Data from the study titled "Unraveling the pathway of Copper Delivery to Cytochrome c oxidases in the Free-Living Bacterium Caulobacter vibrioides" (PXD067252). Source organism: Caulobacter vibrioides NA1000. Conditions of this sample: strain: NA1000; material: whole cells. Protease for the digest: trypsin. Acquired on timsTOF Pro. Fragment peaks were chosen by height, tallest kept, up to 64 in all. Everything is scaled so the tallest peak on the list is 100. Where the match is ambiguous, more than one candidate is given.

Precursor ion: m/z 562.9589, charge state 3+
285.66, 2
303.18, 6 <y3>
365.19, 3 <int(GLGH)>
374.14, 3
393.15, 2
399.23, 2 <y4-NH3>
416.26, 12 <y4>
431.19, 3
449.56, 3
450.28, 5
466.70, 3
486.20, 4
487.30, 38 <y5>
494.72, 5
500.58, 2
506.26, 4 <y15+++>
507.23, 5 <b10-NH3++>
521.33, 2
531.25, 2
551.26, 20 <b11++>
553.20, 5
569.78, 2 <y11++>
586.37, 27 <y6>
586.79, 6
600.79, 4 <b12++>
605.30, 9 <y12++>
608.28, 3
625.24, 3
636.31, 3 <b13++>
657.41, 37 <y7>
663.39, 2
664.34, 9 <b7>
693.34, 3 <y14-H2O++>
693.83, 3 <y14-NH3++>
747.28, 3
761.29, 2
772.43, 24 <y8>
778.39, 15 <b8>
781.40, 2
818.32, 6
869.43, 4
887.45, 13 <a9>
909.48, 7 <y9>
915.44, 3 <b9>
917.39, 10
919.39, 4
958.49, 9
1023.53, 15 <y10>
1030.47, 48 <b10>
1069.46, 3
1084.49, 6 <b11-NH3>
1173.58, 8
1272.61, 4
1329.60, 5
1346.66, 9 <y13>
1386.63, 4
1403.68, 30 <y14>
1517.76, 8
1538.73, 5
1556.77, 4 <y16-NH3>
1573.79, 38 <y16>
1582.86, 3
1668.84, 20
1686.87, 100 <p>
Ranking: {"LGLGHADNHDAVALGAR": "99%"}
PTMs: none
Molecular formula: C71H115N25O23
Monoisotopic mass: 1685.8598 Da
Share of listed intensity explained: 76%
Bond coverage: 14 of 16
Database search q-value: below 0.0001
Protein match: Cyclase homology domain protein (CCNA_01481, A0A0H3C870)
Species: Caulobacter vibrioides
Observed mass: 1685.855 Da
Order taken from the database: G15-R17